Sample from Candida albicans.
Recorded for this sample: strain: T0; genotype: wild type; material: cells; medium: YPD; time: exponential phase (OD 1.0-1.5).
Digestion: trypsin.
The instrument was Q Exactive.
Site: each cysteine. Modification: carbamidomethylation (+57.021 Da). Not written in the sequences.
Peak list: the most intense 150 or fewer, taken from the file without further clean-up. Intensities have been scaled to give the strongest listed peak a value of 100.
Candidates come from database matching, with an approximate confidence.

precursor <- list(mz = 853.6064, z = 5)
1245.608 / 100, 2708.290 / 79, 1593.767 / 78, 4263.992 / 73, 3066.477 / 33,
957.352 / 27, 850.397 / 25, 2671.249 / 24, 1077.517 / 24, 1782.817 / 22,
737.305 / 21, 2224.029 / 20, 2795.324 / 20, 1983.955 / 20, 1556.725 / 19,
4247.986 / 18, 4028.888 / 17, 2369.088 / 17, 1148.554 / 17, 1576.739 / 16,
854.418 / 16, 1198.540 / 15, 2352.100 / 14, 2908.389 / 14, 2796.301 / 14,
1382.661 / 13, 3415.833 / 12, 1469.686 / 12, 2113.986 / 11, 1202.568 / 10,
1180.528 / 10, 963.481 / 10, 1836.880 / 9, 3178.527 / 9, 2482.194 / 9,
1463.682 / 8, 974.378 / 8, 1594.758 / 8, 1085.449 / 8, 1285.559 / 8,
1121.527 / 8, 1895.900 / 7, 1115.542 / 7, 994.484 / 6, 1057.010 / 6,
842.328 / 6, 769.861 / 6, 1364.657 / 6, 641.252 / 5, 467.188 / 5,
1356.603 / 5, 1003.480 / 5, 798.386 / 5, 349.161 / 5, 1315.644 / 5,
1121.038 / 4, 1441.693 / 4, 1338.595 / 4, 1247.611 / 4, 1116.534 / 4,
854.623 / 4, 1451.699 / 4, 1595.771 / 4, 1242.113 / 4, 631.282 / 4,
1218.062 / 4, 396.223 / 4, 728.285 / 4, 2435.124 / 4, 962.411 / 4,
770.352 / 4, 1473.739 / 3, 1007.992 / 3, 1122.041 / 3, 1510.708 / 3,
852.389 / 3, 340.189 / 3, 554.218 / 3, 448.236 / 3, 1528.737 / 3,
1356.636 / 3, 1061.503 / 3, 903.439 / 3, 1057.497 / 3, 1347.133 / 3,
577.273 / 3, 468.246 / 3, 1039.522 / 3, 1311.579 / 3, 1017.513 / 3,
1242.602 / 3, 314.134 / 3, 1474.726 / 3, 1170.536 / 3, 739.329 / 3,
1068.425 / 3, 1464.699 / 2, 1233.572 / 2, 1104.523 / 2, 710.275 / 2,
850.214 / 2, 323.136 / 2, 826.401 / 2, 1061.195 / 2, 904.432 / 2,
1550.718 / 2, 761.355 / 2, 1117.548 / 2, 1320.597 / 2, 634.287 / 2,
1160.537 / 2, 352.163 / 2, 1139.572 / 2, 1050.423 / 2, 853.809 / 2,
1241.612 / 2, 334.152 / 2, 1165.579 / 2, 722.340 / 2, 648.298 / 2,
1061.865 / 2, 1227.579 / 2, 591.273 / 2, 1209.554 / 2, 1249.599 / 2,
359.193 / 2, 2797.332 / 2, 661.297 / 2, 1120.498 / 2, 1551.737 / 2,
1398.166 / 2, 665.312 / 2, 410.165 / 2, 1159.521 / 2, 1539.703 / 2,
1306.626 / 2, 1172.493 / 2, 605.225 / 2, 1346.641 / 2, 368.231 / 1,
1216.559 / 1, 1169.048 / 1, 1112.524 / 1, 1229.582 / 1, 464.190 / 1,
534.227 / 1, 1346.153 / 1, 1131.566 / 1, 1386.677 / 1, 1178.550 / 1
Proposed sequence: HVDDSSSNDKLSALSPELQQEFKDPNHPANLICELCR
Certainty: 99%
Mods: only the fixed ones
Molecular formula: C179H283N53O64S2
Monoisotopic mass: 4262.9961 Da
Precursor mass error: -0.1 ppm
Bond coverage: 29 of 36
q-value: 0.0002
Protein's organism: Candida albicans
Peak assignments:
- y10, 1245.608
- y22, 2708.290
- y13, 1593.767
- prec, 4263.992
- y26, 3066.477
- b9, 957.352
- y6, 850.397
- b24, 2671.249
- y8, 1077.517
- b17, 1782.817
- y5, 737.305
- y18-NH3, 2224.029
- y23, 2795.324
- y16, 1983.955
- b15, 1556.725
- y19, 2369.088
- y9, 1148.554
- y13-NH3, 1576.739
- b11, 1198.540
- y19-NH3, 2352.100
- y24, 2908.389
- y11, 1382.661
- b14, 1469.686
- b11-H2O, 1180.528
- y7, 963.481
- y15, 1836.880
- y20, 2482.194
- y13 isotope, 1594.758
- b10, 1085.449
- b12, 1285.559
- b18, 1895.900
- y17++, 1057.010
- b8, 842.328
- b15-H2O++, 769.861
- y11-H2O, 1364.657
- b6, 641.252
- b4, 467.188
- b13, 1356.603
- b19-H2O++, 1003.480
- PNH internal, 349.161
- y18++, 1121.038
- b26++, 1441.693
- b13-H2O, 1338.595
- y13 2nd isotope, 1595.771
- y20++ isotope, 1242.113
- PANL internal, 396.223
- b7, 728.285
- b15-NH3++, 770.352
- PEL internal, 340.189
- b5, 554.218
- y3, 448.236
- y22+++, 903.439
- y4, 577.273
- PELQ internal, 468.246
- SPE internal, 314.134
- a11, 1170.536
- b10-NH3, 1068.425
- b7-H2O, 710.275
- prec-NH3^5, 850.214
- b12-H2O++, 634.287
- b3, 352.163
- y20++, 1241.612
- b3-H2O, 334.152
- y10-H2O, 1227.579
- SALS internal, 359.193
- y23++, 1398.166
- b15-NH3, 1539.703
- y18-NH3++, 1112.524
- DPNH internal, 464.190
- b10-H2O++, 534.227
- y22-NH3++, 1346.153